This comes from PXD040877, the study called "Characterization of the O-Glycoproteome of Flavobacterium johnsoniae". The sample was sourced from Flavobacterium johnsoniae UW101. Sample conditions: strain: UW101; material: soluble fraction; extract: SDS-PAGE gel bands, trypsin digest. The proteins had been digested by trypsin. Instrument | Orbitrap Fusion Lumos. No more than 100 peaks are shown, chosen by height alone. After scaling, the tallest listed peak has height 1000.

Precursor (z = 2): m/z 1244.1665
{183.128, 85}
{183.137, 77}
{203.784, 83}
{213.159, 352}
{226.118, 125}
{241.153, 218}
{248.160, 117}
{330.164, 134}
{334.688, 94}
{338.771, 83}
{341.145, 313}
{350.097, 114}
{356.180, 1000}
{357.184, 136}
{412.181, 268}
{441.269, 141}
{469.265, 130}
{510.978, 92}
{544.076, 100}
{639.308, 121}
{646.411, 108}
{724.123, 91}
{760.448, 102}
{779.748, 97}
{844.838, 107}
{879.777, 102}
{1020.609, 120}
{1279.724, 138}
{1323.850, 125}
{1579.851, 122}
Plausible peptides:
* (+26)-TLDITPQDALNGTTFLNTIALTK (uncertain, 40%)
Neutral mass: 2486.318 Da
Matched peaks: 356.18 b3, 213.16 a2, 341.15 int(PQD), 412.18 int(PQDA), 241.15 b2, 441.27 a4, 1279.72 y12, 357.18 b3 iso1, 330.16 int(DIT), 469.27 b4, 226.12 int(PQ), 639.31 int(PQDALN), 1020.61 y9, 248.16 y2, 646.41 y6, 760.45 y7